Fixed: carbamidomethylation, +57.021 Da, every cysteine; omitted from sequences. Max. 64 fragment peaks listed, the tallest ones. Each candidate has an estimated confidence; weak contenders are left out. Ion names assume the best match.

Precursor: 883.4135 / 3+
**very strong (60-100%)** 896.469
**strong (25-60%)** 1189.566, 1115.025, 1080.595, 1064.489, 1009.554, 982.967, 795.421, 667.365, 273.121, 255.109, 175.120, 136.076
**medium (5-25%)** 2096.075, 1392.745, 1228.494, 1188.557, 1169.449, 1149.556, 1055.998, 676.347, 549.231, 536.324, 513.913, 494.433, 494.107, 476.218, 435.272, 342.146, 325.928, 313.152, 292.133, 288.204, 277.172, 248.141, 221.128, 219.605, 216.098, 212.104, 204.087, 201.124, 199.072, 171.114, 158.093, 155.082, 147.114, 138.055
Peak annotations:
175.120 y1 +R
288.204 y2 +L
435.272 y3 +F
536.324 y4 +T
667.365 y5 +M
795.421 y6 +Q
896.469 y7 +T
1009.554 y8 +I
1080.595 y9 +A
1392.745 y12 +PNT
982.967 y17(2+)
1064.489 y18(2+) +Y
1115.025 y19(2+) +T
1188.557 y20(2+) +F
273.121 b3 +GSQ
1169.449 b10
158.093 y1-17
1055.998 y18-17(2+)
255.109 b3-18
212.104 int. PN
216.098 int. SQ
292.133 int. YQ
313.152 int. QSP
476.218 int. YQSP
136.076 imm. Y
Possible peptides:
1. GSQFTYGDYQSPNTAITQMTFLR plus a sodium ion in place of a proton (+21.982 Da), site not determined: strong
From protein: Collagen alpha-2(V) chain (Col5a2, Q3U962); Position in protein: 1367-1389; Protein's organism: Mus musculus; Measured neutral mass: 2647.219 Da

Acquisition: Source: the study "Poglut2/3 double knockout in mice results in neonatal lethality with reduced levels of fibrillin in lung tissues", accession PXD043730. The analysed material came from Mus musculus. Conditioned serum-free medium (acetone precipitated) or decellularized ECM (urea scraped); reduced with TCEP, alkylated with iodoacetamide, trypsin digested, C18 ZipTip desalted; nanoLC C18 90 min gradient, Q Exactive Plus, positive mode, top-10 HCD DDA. enzyme=trypsin. The peptide ions were fragmented by HCD.